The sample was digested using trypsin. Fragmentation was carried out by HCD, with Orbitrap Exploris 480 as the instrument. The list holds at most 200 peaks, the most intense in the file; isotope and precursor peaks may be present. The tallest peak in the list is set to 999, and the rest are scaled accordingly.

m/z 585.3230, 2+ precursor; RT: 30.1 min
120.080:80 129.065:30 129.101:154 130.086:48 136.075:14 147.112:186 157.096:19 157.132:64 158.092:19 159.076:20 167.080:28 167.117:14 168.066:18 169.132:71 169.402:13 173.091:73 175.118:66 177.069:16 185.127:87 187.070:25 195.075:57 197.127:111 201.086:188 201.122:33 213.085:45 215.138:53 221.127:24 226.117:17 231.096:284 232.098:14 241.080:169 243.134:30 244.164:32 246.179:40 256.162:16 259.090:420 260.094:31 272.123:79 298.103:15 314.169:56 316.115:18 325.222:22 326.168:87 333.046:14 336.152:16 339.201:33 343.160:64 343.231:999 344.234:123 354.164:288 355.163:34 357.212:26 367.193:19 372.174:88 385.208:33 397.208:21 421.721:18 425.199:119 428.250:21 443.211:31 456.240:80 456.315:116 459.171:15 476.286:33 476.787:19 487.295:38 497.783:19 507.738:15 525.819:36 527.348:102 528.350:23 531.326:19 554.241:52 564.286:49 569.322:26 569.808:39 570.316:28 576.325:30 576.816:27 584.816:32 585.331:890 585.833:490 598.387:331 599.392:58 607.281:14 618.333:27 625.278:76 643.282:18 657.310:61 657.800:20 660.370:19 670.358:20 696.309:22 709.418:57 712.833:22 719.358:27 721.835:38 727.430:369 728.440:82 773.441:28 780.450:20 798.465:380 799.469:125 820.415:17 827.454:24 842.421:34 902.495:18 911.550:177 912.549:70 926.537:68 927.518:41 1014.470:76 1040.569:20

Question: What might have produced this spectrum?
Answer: EELAEAAIPVK [high]

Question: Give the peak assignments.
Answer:
129.101	y1-H2O
130.086	y1-NH3
147.112	y1
157.132	int. LA-CO
169.132	int. PV-CO
185.127	int. LA
197.127	int. PV
215.138	int. EL-CO
231.096	a2
232.098	a2 M+1
241.080	b2-H2O
243.134	int. EL
246.179	y2
256.162	int. AAI
259.090	b2
260.094	b2 M+1
272.123	int. AEA
325.222	y3-H2O
343.160	int. AEAA
343.231	y3
344.234	y3 M+1
354.164	b3-H2O
372.174	b3
385.208	int. LAEA
425.199	b4-H2O
443.211	b4
456.315	y4
527.348	y5
528.350	y5 M+1
554.241	b5-H2O
598.387	y6
599.392	y6 M+1
625.278	b6-H2O
696.309	b7-H2O
709.418	y7-H2O
727.430	y7
728.440	y7 M+1
780.450	y8-H2O
798.465	y8
799.469	y8 M+1
911.550	y9
912.549	y9 M+1
Probable second peptide in the scan: AEIEGEIGDSHMGLAAR, charge 3, m/z 585.95; its peaks: y1 175.118, b2 201.086, b3 314.169, y5 487.295, y6 618.333, y8 842.421, y10 1014.470